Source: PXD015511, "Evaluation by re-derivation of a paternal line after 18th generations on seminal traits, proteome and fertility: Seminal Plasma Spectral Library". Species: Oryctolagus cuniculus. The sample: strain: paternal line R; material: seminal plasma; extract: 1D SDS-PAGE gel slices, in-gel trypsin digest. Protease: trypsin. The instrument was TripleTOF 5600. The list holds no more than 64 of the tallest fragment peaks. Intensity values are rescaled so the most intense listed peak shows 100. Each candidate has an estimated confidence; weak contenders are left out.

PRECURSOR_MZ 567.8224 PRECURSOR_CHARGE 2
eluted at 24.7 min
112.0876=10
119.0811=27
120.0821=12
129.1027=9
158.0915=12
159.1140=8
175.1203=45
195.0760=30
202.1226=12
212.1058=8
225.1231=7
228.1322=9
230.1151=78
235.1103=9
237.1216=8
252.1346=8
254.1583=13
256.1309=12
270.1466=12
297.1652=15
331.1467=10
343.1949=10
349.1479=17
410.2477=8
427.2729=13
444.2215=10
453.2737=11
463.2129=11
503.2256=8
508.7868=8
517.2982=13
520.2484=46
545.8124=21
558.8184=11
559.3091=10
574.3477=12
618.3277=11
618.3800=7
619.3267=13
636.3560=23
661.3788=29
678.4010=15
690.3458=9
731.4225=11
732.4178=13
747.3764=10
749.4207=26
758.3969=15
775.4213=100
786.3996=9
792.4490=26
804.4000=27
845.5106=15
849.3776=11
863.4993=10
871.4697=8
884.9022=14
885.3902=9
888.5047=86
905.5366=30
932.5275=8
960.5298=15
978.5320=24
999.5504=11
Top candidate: TQINSFLRR
Estimated confidence: 98%
Mods: none | Chemical formula: C49H83N17O14 | Backbone bonds with an ion: 5 of 8 | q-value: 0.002 | Neutral mass: 1133.630 Da | Residues whose order the peaks leave open: S5-R8
Identified fragments:
112.0876=10 imm R-17
119.0811=27 ?
120.0821=12 imm F
129.1027=9 ?
158.0915=12 y1-17
159.1140=8 ?
175.1203=45 y1
195.0760=30 ?
202.1226=12 a2
212.1058=8 b2-18
225.1231=7 ?
228.1322=9 ?
230.1151=78 b2
235.1103=9 SF internal
237.1216=8 ?
252.1346=8 ?
254.1583=13 ?
256.1309=12 ?
270.1466=12 ?
297.1652=15 ?
331.1467=10 ?
343.1949=10 b3
349.1479=17 ?
410.2477=8 ?
427.2729=13 y3-17
444.2215=10 ?
453.2737=11 y7^2
463.2129=11 ?
503.2256=8 ?
508.7868=8 y8-17^2
517.2982=13 y8^2
520.2484=46 ?
545.8124=21 ?
558.8184=11 p-18^2
559.3091=10 p-17^2
574.3477=12 y4-17
618.3277=11 ?
618.3800=7 ?
619.3267=13 ?
636.3560=23 ?
661.3788=29 y5-17
678.4010=15 y5
690.3458=9 ?
731.4225=11 ?
732.4178=13 ?
747.3764=10 ?
749.4207=26 ?
758.3969=15 ?
775.4213=100 y6-17
786.3996=9 b7-18
792.4490=26 y6
804.4000=27 ?
845.5106=15 ?
849.3776=11 ?
863.4993=10 ?
871.4697=8 ?
884.9022=14 ?
885.3902=9 ?
888.5047=86 y7-17
905.5366=30 y7
932.5275=8 ?
960.5298=15 b8
978.5320=24 ?
999.5504=11 ?